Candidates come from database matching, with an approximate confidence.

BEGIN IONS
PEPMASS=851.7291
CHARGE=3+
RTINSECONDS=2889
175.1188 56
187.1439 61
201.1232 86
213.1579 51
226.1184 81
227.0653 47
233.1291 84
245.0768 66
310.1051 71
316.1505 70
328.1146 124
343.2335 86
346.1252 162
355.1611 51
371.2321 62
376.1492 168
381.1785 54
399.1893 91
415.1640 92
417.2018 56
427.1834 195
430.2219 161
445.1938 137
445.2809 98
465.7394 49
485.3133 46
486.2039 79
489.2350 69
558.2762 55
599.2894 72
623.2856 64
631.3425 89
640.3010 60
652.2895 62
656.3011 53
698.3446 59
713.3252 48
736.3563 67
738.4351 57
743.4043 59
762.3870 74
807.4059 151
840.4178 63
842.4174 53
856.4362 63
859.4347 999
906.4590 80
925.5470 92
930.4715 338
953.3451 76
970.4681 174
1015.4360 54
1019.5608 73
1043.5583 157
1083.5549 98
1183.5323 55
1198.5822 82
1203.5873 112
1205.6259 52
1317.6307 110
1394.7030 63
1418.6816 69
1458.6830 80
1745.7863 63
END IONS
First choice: EDTVISAASC[Carbamidomethyl]TTNC[Carbamidomethyl]LAPMADALNK
Chance of being right: 99%
Modified residues: carbamidomethylation on C10 and carbamidomethylation on C14; Calculated monoisotopic mass: 2552.1557 Da; Precursor error: +3.8 ppm; Protein match: Glyceraldehyde-3-phosphate dehydrogenase (gap, B0MGD3); Residues: 160-183; Species: Anaerostipes caccae; Observed mass: 2552.165 Da
Marked peaks: 201.1232 = int TV; 213.1579 = int VI; 227.0653 = b2-H2O; 245.0768 = b2; 316.1505 = int DTV; 328.1146 = b3-H2O; 346.1252 = b3; 371.2321 = int VISA; 415.1640 = int PMAD; 417.2018 = a4; 427.1834 = b4-H2O; 430.2219 = y8(2+); 445.1938 = b4; 445.2809 = y4; 465.7394 = y9(2+); 486.2039 = int PMADA; 558.2762 = b5; 599.2894 = int PMADAL; 631.3425 = y6; 698.3446 = b7-H2O; 762.3870 = y7; 842.4174 = y8-NH3; 859.4347 = y8; 930.4715 = y9; 1043.5583 = y10; 1203.5873 = y11; 1317.6307 = y12; 1418.6816 = y13
Probable co-eluting peptide: MNPYDLYALETAM[Oxidation]R (2+), giving 175.1188 = y1; 623.2856 = y5; 807.4059 = y7; 970.4681 = y8; 1083.5549 = y9; 1198.5822 = y10

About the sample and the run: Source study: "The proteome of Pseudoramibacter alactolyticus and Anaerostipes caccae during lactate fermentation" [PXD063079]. The study covers Anaerostipes caccae and Pseudoramibacter alactolyticus. Recorded for this sample: material: cells; time: mid-exponential phase. Proteolysis: trypsin. Fragmentation: HCD; instrument: Q Exactive.